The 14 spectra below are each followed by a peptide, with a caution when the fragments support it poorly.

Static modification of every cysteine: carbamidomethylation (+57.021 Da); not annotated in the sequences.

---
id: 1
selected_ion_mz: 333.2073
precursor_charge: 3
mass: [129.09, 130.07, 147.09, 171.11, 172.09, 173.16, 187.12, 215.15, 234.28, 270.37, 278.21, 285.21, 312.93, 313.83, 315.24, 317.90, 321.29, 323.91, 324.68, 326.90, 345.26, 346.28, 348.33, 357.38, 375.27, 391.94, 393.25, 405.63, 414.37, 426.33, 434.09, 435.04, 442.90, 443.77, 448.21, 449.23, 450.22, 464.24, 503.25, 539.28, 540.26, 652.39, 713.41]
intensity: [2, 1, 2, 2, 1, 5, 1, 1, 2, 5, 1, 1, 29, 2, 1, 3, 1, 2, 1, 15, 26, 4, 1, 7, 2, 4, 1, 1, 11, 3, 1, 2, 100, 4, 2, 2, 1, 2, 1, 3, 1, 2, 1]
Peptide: LGNPLKLDK (99%)
PTMs: none | Chemical formula: C45H80N12O13 | Calculated monoisotopic mass: 996.5968 Da | Neutral mass: 996.600 Da
Ions assigned:
mz,ion
442.90,y8++
414.37,y7++
426.33,b8++
375.27,y3

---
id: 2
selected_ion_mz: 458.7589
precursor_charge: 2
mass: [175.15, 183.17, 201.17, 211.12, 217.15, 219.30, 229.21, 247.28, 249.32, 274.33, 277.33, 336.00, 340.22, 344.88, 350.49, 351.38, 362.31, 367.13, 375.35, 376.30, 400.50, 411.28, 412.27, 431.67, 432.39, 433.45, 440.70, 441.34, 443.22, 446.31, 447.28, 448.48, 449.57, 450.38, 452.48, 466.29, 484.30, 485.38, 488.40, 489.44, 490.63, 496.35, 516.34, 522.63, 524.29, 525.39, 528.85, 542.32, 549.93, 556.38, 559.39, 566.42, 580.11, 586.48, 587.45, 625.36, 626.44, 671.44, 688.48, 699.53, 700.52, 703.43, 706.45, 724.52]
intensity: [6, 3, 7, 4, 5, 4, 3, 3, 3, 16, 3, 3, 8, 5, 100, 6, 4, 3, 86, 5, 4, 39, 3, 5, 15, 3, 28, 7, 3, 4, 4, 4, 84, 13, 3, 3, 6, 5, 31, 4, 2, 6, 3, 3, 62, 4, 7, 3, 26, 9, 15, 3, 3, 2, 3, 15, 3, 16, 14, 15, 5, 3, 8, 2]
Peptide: EVEALTVR (99%)
PTMs: none | Chemical formula: C39H69N11O14 | Calculated monoisotopic mass: 915.5025 Da | Protein: Myosin heavy chain, non-muscle (CGI_10008717, K1QXX7) | Position in protein: 1164-1171 | Neutral mass: 915.503 Da
Ions assigned:
mz,ion
375.35,y3
449.57,p-H2O++
524.29,b5-H2O
411.28,b4-H2O
488.40,y4
671.44,y6-NH3
274.33,y2
559.39,y5
625.36,b6-H2O
688.48,y6
340.22,b3-H2O
201.17,a2
175.15,y1
376.30,y3 isotope
211.12,b2-H2O
525.39,b5-H2O isotope
489.44,y4 isotope
229.21,b2
626.44,b6-H2O isotope
542.32,b5
412.27,b4-H2O isotope
724.52,b7-H2O

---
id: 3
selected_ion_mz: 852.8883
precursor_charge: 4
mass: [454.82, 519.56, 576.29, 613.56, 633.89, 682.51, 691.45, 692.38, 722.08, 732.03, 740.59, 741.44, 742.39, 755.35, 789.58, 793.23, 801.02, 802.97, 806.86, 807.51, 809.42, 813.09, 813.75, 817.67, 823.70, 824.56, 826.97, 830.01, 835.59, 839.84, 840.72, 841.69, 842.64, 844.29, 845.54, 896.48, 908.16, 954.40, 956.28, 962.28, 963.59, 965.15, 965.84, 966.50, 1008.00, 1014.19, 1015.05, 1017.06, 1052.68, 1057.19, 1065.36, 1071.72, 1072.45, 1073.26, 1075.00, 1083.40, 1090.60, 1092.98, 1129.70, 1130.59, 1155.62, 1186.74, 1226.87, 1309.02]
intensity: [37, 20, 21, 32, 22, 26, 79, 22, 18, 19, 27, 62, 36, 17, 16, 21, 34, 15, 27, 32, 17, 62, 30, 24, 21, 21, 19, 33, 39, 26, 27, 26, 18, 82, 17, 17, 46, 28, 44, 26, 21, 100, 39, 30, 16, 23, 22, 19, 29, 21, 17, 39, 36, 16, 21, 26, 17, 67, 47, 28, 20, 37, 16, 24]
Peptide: RPSHSEVDENDDVNDDDEDVKEEIQPVVGK (90%)
PTMs: none | Chemical formula: C139H218N40O60 | Calculated monoisotopic mass: 3407.5237 Da | Protein: NOL1/NOP2/Sun domain family member 4 (CGI_10023019, K1QN03) | Position in protein: 37-66 | Neutral mass: 3407.524 Da
Ions assigned:
mz,ion
965.15,y17++
691.45,b12++
1129.70,y20++
908.16,y16++
454.82,b8++
1186.74,y21++
1072.45,y19++
613.56,y11++
1052.68,y28+++
740.59,y7
1309.02,y23++
633.89,b11++
793.23,b7 or y14++
576.29,b10++
519.56,b9++

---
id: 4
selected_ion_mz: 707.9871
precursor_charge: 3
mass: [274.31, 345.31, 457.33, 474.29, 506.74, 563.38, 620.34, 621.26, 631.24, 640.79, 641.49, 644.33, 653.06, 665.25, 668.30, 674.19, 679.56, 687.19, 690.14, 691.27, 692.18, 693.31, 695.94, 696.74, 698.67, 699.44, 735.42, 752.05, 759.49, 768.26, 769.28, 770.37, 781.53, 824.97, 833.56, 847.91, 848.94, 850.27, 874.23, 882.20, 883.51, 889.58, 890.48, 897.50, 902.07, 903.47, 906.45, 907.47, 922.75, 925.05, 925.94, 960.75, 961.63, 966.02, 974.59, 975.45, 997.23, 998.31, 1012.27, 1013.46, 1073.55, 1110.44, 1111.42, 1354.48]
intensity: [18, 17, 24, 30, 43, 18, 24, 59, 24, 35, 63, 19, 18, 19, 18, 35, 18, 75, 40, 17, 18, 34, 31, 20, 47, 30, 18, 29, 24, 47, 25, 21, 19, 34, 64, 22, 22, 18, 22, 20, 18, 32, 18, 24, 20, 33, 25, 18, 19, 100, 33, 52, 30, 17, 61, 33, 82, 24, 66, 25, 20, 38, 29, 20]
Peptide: ATGQVYDDFIDEFM(ox)EAVR (99%)
PTMs: oxidation on M14 | Chemical formula: C93H136N22O33S | Calculated monoisotopic mass: 2120.9361 Da | Neutral mass: 2120.939 Da
Ions assigned:
mz,ion
925.05,b16++
997.23,b9
1012.27,y8
833.56,y13++
974.59,b17++
621.26,y5
768.26,y6
506.74,y8++
1110.44,b10
824.97,b14++
889.58,b15++
474.29,y4
752.05,y12++
1111.42,b10 isotope
769.28,y6 isotope
1013.46,y8 isotope
620.34,b6
998.31,b9 isotope
897.50,y7
1354.48,b12
274.31,y2
563.38,y9++
850.27,b8
735.42,b7
345.31,y3

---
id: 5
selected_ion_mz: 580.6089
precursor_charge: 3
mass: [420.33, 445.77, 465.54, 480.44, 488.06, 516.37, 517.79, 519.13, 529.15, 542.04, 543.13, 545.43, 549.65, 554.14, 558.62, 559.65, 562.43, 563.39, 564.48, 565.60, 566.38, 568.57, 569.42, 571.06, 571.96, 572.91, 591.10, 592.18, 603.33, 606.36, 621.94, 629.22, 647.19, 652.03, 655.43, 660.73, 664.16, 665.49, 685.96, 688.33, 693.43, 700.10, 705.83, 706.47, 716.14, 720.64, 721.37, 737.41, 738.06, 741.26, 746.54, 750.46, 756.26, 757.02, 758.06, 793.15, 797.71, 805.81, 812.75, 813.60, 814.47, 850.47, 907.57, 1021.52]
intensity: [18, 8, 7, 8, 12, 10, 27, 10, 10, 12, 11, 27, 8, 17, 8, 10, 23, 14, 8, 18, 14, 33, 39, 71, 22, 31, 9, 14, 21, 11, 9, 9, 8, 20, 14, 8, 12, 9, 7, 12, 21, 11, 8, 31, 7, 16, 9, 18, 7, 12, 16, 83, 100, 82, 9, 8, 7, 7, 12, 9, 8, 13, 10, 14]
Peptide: TFETINPSDESVICK (90%)
PTMs: only the fixed ones | Chemical formula: C74H118N18O28S | Calculated monoisotopic mass: 1738.8084 Da | Neutral mass: 1738.805 Da
Ions assigned:
mz,ion
706.47,b6
517.79,y9++
420.33,y3
746.54,y13++
850.47,y7
606.36,y5
445.77,b8++
797.71,b14++

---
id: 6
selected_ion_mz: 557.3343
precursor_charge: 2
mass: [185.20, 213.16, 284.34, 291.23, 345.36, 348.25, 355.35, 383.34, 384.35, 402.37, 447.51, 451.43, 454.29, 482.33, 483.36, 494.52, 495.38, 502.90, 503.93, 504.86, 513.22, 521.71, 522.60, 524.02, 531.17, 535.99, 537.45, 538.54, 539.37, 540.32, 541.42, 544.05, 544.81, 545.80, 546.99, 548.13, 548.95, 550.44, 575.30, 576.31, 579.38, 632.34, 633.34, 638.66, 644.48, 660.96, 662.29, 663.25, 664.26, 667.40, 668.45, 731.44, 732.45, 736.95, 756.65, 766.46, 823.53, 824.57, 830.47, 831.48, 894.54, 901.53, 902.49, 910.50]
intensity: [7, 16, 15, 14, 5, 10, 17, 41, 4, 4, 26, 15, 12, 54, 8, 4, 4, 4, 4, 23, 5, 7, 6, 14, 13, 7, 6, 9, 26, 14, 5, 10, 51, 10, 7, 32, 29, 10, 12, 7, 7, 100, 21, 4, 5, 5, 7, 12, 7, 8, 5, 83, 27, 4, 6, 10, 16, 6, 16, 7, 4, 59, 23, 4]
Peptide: LVAVVGQVGSGK (99%)
PTMs: none | Chemical formula: C49H88N14O15 | Calculated monoisotopic mass: 1112.6554 Da | Neutral mass: 1112.654 Da
Ions assigned:
mz,ion
632.34,y7
731.44,y8
901.53,y10
482.33,b5
383.34,b4
548.13,p-H2O++
732.45,y8 isotope
539.37,b6
902.49,y10 isotope
633.34,y7 isotope
355.35,a4
823.53,b9
213.16,b2
830.47,y9
284.34,b3
451.43,y10++
291.23,y3
575.30,y6
454.29,a5
766.46,b8
348.25,y4
483.36,b5 isotope
667.40,b7
185.20,a2
831.48,y9 isotope
824.57,b9 isotope
384.35,b4 isotope
910.50,b10

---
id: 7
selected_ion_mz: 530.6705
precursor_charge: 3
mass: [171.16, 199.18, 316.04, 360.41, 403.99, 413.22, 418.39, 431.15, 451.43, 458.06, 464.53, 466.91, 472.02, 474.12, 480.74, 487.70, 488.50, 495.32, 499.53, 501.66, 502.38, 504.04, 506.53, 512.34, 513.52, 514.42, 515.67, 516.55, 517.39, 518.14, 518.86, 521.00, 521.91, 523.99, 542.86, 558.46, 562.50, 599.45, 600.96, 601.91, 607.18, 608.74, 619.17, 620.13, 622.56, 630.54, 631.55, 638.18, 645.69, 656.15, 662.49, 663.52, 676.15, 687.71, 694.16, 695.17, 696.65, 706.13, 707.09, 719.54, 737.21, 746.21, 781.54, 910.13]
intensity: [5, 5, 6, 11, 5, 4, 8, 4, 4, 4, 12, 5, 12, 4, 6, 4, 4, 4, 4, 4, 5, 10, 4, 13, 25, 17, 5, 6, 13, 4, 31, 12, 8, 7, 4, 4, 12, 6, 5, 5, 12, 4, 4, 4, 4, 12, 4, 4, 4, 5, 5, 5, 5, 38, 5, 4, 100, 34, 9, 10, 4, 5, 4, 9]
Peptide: VVTLHIPTVLVTLGK (99%)
PTMs: none | Chemical formula: C75H132N18O19 | Calculated monoisotopic mass: 1588.9916 Da | Neutral mass: 1588.990 Da
Ions assigned:
mz,ion
696.65,y13++
687.71,y13-H2O++
517.39,y5
521.00,y10++
464.53,y9++
630.54,y6
472.02,b9-H2O++
418.39,y4
199.18,b2
746.21,y14++
663.52,b6
694.16,b13++
171.16,a2
413.22,b4
631.55,y6 isotope

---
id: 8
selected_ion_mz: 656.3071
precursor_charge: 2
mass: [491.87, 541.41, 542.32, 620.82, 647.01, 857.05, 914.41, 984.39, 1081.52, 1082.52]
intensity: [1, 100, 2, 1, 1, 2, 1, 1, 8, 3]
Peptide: VMPCYQGEVTK (60%)
Neutral mass: 1310.600 Da
Ions assigned:
mz,ion
541.41,y9++
1081.52,y9
1082.52,y9 isotope

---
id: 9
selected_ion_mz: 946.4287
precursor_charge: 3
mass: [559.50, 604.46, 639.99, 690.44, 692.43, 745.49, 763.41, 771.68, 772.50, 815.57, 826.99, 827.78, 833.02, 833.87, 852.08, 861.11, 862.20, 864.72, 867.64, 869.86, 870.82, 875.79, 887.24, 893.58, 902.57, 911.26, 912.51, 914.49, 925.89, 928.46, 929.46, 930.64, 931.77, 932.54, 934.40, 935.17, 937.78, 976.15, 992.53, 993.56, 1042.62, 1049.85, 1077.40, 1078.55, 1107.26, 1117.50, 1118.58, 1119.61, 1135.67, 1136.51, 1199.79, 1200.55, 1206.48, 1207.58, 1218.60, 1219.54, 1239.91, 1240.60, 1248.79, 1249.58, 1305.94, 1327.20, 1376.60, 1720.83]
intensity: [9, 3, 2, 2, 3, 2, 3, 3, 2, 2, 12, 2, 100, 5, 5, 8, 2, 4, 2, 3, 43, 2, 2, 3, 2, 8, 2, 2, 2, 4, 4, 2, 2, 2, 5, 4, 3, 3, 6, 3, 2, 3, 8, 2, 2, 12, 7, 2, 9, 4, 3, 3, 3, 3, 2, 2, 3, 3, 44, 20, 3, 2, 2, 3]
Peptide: LDLPEGNDGWQAHDATPQEASEGIMR (99%)
PTMs: none | Chemical formula: C119H181N35O44S | Calculated monoisotopic mass: 2836.2722 Da | Protein: Protein-glutamine gamma-glutamyltransferase K (CGI_10001021, K1QEF9) | Position in protein: 200-225 | Neutral mass: 2836.264 Da
Ions assigned:
mz,ion
833.02,y23+++
1248.79,y23++
870.82,y16++
1117.50,y10
826.99,y23-H2O+++
1135.67,y21++
559.50,y10++
911.26,b9
861.11,b16++
1118.58,y10 isotope
992.53,y18++
763.41,y7
771.68,y14++
1720.83,b16
692.43,y6
1107.26,y20++
1218.60,y11

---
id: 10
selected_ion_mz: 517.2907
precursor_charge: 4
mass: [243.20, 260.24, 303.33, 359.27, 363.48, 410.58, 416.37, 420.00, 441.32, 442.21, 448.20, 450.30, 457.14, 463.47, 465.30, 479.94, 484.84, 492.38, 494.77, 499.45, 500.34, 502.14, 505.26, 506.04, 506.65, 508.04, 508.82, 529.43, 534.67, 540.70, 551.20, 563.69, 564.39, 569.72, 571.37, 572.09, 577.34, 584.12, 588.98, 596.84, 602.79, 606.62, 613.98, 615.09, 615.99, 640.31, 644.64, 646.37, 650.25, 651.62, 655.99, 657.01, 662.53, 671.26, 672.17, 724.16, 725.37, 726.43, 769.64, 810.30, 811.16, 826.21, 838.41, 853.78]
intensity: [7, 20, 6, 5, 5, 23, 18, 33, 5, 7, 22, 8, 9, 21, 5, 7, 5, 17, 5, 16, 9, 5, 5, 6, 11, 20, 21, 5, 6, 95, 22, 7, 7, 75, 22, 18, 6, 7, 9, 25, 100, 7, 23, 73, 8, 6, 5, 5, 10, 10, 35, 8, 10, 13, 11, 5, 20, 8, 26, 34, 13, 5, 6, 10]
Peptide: IHFTPELSDLKQQLIQR (99%)
PTMs: none | Chemical formula: C93H152N26O27 | Calculated monoisotopic mass: 2065.1320 Da | Neutral mass: 2065.134 Da
Ions assigned:
mz,ion
615.09,y10++
420.00,b7++
769.64,b13++
410.58,y10+++
448.20,y11+++
571.37,y9++
551.20,b14+++ or y14-H2O+++
463.47,b8++
725.37,b6
416.37,y3
499.45,b4
588.98,b15+++
726.43,b6 isotope
577.34,b10++
303.33,y2
838.41,b7
529.43,y4

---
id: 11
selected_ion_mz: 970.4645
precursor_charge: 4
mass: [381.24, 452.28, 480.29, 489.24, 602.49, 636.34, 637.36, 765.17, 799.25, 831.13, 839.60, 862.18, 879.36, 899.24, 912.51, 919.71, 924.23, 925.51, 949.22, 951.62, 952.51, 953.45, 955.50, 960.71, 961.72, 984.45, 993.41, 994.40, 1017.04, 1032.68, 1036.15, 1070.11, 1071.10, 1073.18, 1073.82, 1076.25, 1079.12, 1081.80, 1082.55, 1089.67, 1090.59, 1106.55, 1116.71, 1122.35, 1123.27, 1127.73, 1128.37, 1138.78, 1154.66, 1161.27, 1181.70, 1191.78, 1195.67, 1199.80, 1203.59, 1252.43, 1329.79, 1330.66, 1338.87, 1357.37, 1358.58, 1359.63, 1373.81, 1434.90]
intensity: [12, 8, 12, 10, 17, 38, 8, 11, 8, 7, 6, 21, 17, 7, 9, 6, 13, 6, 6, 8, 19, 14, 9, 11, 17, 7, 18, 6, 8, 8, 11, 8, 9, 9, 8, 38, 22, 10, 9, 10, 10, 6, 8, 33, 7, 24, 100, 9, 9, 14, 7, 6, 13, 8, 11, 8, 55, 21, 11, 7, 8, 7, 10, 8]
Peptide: EGPDVFEEVEEVPTRKPGSISDYDPLNNEFGSIGR (90%)
PTMs: none | Chemical formula: C169H256N44O61 | Calculated monoisotopic mass: 3877.8283 Da | Neutral mass: 3877.829 Da
Ions assigned:
mz,ion
1128.37,y30+++
1329.79,b24-H2O++
636.34,y6
1079.12,y29+++
993.41,y9
602.49,y11++
879.36,y8
1203.59,y11
1338.87,b24++
1089.67,b20-H2O++
489.24,y5
1081.80,b29+++
452.28,b8++
1199.80,b22++
637.36,y6 isotope
984.45,b9-H2O
1106.55,y10
994.40,y9 isotope

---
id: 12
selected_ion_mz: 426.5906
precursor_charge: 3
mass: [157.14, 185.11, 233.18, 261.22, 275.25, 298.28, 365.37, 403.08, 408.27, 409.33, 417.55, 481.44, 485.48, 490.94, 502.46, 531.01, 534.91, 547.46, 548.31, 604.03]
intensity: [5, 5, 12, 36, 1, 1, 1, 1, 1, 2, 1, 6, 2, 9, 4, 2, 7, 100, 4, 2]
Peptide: ALLNLILHDQK (90%)
PTMs: none | Chemical formula: C58H100N16O16 | Calculated monoisotopic mass: 1276.7503 Da | Neutral mass: 1276.750 Da
Ions assigned:
mz,ion
547.46,y9++
490.94,y8++
185.11,b2
157.14,a2
502.46,b9++

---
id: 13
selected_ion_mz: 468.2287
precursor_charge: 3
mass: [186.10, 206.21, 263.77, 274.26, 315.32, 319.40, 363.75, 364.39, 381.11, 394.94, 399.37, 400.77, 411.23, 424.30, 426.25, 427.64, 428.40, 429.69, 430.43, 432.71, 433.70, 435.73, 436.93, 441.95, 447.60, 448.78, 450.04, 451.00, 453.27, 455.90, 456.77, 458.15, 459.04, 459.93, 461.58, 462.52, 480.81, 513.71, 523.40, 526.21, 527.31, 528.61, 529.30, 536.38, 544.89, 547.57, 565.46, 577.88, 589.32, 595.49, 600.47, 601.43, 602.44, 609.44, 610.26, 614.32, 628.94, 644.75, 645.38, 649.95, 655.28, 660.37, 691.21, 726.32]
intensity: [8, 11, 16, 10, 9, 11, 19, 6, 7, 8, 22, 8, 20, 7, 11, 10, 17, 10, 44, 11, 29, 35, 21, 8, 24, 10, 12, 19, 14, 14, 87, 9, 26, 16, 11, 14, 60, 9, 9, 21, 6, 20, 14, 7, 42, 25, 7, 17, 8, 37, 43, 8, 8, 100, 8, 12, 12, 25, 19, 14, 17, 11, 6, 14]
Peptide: NAEKYAAEDHVR (99%)
PTMs: none | Chemical formula: C59H91N19O21 | Calculated monoisotopic mass: 1401.6637 Da | Neutral mass: 1401.664 Da
Ions assigned:
mz,ion
609.44,y10++
480.81,y8++
430.43,y11+++ or b8-H2O++
544.89,y9++
644.75,y11++
399.37,y7++
526.21,y4
411.23,y3
363.75,y6++ or y9+++
655.28,y5
462.52,p-H2O+++
726.32,y6
274.26,y2
186.10,b2
589.32,b5-NH3
565.46,b10++
527.31,y4 isotope

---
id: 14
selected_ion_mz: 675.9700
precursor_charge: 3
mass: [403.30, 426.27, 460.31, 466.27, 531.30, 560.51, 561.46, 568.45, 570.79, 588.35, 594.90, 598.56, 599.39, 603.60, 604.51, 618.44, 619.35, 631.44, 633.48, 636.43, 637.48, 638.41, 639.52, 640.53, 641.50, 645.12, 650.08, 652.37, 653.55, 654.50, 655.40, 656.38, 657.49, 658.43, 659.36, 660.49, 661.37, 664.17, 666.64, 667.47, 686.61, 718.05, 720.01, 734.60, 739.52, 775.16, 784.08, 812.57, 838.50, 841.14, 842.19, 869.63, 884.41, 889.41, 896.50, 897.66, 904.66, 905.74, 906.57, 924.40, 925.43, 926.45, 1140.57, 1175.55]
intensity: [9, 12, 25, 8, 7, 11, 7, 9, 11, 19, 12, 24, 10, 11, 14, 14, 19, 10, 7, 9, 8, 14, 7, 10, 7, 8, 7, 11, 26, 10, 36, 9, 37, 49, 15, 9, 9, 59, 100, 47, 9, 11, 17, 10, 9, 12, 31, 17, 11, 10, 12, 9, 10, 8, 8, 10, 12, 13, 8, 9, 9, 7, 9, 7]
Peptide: QNQQGVSSGSQSYSGAGGGGGR (90%)
PTMs: none | Chemical formula: C78H124N30O34 | Calculated monoisotopic mass: 2024.8896 Da | Neutral mass: 2024.888 Da
Ions assigned:
mz,ion
658.43,y9-NH3
655.40,b6
784.08,b16++
460.31,y6
588.35,y8
720.01,b14++
812.57,b17++
659.36,y9-NH3 isotope
638.41,b6-NH3
594.90,b12++
838.50,y10
570.79,y13++
841.14,b18++
403.30,y5
686.61,y16++
869.63,b19++
656.38,b6 isotope
739.52,b15-H2O++
1140.57,y13
531.30,y7
639.52,b6-NH3 isotope

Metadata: Sample source (organism): Magallana gigas. Gill mitochondria isolated; total proteins separated by 1D PAGE and in-gel trypsin digested (LTQ Orbitrap Classic), or phosphoproteins enriched with Pro-Q Diamond, short 1D PAGE cleanup, in-gel digestion, StageTips; C18 nanoLC, data-dependent CID MS/MS on LTQ Orbitrap Velos. Digestion of the proteins employed trypsin. The fragment scans are low resolution (about ±0.5 m/z).